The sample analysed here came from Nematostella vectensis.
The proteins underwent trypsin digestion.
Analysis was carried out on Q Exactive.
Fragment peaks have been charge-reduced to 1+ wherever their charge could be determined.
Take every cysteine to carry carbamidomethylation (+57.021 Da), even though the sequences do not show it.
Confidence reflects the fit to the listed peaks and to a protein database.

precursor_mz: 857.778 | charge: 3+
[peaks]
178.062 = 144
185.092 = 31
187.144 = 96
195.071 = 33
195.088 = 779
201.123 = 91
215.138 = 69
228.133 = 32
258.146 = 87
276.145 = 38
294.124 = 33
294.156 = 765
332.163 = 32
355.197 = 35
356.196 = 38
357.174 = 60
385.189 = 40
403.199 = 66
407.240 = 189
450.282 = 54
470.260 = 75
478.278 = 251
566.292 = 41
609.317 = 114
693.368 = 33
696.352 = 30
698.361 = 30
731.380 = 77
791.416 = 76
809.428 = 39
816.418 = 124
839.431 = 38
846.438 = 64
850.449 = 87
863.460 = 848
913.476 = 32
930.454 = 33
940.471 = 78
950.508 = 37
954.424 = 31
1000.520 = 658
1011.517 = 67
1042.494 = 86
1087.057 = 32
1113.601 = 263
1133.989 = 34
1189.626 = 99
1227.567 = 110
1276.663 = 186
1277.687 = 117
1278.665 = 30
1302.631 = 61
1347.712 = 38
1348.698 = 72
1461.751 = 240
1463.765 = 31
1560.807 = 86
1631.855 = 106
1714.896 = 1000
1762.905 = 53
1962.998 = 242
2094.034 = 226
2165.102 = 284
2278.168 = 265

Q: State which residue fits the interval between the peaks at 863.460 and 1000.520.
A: The observed gap, 137.060, agrees with the residue mass of histidine (H), 137.059.

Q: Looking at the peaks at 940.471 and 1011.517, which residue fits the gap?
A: The gap amounts to 71.046; the matching residue is alanine (A) at residue mass 71.037.

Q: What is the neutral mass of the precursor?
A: Neutral mass = 3 × (m/z − 1.00728) = 2570.312 Da.

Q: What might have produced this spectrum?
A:
  GHVLAMSLMAVNAYIHPSILYDR [near certain]

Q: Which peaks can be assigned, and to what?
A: 863.460 [y7], 195.088 [b2], 294.156 [b3], 1000.520 [y8], 2165.102 [y19], 2278.168 [y20], 1113.601 [y9], 478.278 [b5], 1962.998 [y17], 1461.751 [y12], 2094.034 [y18], 407.240 [b4], 1276.663 [y10], 816.418 [y14++], 609.317 [b6], 1631.855 [y14], 201.123 [int(SL)], 1560.807 [y13], 940.471 [b9], 731.380 [y12++], 791.416 [b8-H2O], 1011.517 [b10], 403.199 [int(LAMS)], 846.438 [y7-NH3], 450.282 [a5], 1762.905 [y15], 566.292 [y4], 809.428 [b8], 276.145 [b3-H2O], 1347.712 [y11], 332.163 [int(MSL)], 185.092 [int(PS)], 696.352 [b7]

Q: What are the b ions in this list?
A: b2, b3, b4, b5, b6, b7, b8, b9 and b10.

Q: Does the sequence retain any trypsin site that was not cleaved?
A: No missed sites.

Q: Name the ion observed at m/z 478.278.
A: For m/z 478.278, the assignment is b5: the first 5 residues (GHVLA), charge 1+.

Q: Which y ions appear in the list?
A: y4, y7, y8, y9, y10, y11, y12, y13, y14, y15, y17, y18, y19 and y20.